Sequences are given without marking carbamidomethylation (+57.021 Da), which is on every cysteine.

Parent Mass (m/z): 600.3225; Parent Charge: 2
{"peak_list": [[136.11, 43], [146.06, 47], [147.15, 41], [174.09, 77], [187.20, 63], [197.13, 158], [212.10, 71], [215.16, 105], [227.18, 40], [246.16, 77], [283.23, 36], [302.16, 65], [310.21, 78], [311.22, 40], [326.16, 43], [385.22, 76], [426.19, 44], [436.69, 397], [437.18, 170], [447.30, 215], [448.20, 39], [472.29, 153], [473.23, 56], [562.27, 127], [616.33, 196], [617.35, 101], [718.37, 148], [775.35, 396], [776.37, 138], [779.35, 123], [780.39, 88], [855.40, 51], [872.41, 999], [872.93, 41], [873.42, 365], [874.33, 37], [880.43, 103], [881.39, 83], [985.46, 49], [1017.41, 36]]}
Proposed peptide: ITIPGGVDNGTR (99%)
Formula: C50H86N16O18 | Error: -0.1 ppm | Bonds covered: 6 of 11 | From protein: Chaperone protein DnaJ (dnaJ, Q114R3) | Taxon: Trichodesmium erythraeum | Measured neutral mass: 1198.630 Da | Stretches of unproven order: I1-T2, G6-V7, N9-R12
Fragment assignments: 187.20 is a(2) | 197.13 is b(2)-H2O | 215.16 is b(2) | 310.21 is b(3)-H2O | 436.69 is y(9)²⁺ | 447.30 is y(4) | 448.20 is y(4) 13C | 562.27 is y(5) | 718.37 is y(7) | 775.35 is y(8) | 776.37 is y(8) 13C | 855.40 is y(9)-NH3 | 872.41 is y(9) | 985.46 is y(10)

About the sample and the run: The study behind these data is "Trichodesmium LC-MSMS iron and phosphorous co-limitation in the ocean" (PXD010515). Organism(s): Trichodesmium erythraeum IMS101. Sample details: strain: IMS101. Protease for the digest: trypsin. What were the spectra measured on? Orbitrap Fusion. Fragment tolerance: 0.5 m/z.